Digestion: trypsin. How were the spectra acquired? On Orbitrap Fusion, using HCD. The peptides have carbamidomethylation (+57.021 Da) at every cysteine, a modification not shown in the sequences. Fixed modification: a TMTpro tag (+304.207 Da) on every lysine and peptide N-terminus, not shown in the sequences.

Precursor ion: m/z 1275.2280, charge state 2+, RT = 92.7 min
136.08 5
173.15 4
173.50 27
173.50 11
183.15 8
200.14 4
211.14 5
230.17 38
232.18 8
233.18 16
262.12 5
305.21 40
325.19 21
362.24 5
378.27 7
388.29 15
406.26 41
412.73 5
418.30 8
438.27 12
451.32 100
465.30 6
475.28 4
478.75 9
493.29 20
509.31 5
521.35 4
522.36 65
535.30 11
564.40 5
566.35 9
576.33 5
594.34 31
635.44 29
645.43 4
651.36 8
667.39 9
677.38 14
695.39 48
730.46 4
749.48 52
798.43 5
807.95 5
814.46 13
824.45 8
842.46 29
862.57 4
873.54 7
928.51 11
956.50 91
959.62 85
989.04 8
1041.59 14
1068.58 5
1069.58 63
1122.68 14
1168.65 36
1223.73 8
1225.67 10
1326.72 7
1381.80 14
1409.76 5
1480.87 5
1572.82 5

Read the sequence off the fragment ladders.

The precursor has m/z 1275.2280 and charge 2+, which gives a neutral mass of 2548.441 Da.

y ions in order from the C-terminus, measured from water plus a proton (19.018):
y1 451.32: +432.30 = K(+304.21)
y2 522.36: +71.04 = A
y3 635.44: +113.08 = L/I
y4 749.48: +114.04 = N
y5 862.57: +113.09 = L/I
y6 959.62: +97.05 = P
y7 1122.68: +163.06 = Y
y8 1223.73: +101.05 = T
y10 1381.80: +158.07 = tentatively A + S, or G + T, order unknown
y11 1480.87: +99.07 = V
The whole peptide (MH+) lies 1068.58 above the last y ion, matching residues left unassigned

The b ions, taken from the N-terminus, build up from a proton (1.007):
b1 406.26: +405.25 = T with the terminal +304.21
b2 493.29: +87.03 = S
b3 594.34: +101.05 = T
b4 695.39: +101.05 = T
b5 842.46: +147.07 = F
b6 956.50: +114.04 = N
b7 1069.58: +113.08 = L/I
b8 1168.65: +99.07 = V
b9 1225.67: +57.02 = G
b10 1326.72: +101.05 = T

The peptide comes out as TSTTFNIVGTTYPINLAK, calculated mass 2548.440 Da. Caveat: nothing in these steps tells L from I.

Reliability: 0.99
Peak labels: imm(Y) at 136.08 | int PI-28 at 183.15 | int PI at 211.14 | int FN at 262.12 | intact tag at 305.21 | int PIN at 325.19 | a1 at 378.27 | b1 at 406.26 | int PINL at 438.27 | y1 at 451.32 | a2 at 465.30 | b2-18 at 475.28 | b2 at 493.29 | int PINLA at 509.31 | y2 at 522.36 | a3 at 566.35 | b3-18 at 576.33 | b3 at 594.34 | y3 at 635.44 | a4 at 667.39 | b4-18 at 677.38 | b4 at 695.39 | y4 at 749.48 | a5 at 814.46 | b5-18 at 824.45 | b5 at 842.46 | y5 at 862.57 | a6 at 928.51 | b6 at 956.50 | y6 at 959.62 | a7 at 1041.59 | b7 at 1069.58 | y7 at 1122.68 | b8 at 1168.65 | y8 at 1223.73 | b9 at 1225.67 | b10 at 1326.72 | y10 at 1381.80 | b11-18 at 1409.76 | y11 at 1480.87 | b12-18 at 1572.82